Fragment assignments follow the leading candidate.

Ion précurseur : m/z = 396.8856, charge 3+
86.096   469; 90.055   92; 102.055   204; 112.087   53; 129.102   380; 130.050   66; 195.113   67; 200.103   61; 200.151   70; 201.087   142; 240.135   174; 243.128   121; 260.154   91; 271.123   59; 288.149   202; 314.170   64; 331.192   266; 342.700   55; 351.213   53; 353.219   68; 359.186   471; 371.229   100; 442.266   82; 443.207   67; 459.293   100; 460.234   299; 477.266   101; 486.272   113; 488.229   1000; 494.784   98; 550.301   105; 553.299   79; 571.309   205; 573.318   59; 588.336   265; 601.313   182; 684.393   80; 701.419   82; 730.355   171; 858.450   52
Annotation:
* 90.055 = y1 +A
* 459.293 = y4 +KLQ
* 588.336 = y5 +E
* 701.419 = y6 +L
* 351.213 = y6(2+)
* 288.149 = b2 +RM
* 359.186 = b3 +A
* 488.229 = b4 +E
* 601.313 = b5 +L
* 730.355 = b6 +E
* 858.450 = b7 +K
* 486.272 = b8(2+) +L
* 550.301 = b9(2+) +Q
* 200.103 = y2-18
* 201.087 = y2-17
* 314.170 = y3-17
* 442.266 = y4-17
* 571.309 = y5-17
* 684.393 = y6-17
* 342.700 = y6-17(2+)
* 271.123 = b2-17
* 477.266 = b8-18(2+)
* 260.154 = a2
* 460.234 = a4
* 573.318 = a5
* 353.219 = LEK-18 internal
* 371.229 = LEK internal
* 86.096 = Imm-L/I
* 102.055 = Imm-E
* 112.087 = Imm-R-17
Sequences that fit:
1) RMAELEKLQA	99%
Chemical formula: C50H89N15O16S
Calculated monoisotopic mass: 1187.6332 Da
Precursor error: +1.5 ppm
Intensity explained: 79%
Bonds covered: 8 of 9
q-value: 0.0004
Organism: Homo sapiens
Precursor neutral mass: 1187.635 Da

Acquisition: Sample species: Homo sapiens. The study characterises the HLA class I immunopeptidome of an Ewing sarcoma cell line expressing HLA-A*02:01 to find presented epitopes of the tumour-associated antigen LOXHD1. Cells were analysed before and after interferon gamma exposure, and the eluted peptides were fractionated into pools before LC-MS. Recorded for this sample: run type: fraction series; strain: SK-N-MC expressing HLA-A*02:01; material: cells; health: Ewing sarcoma; treatment: interferon gamma; dose: 100 IU/mL; time: 24 h; extract: HLA class I peptides (bb7.2 immunoprecipitation); fraction: 7. The peptides were measured without protease digestion. Mass spectrometer Orbitrap Fusion, fragmentation HCD.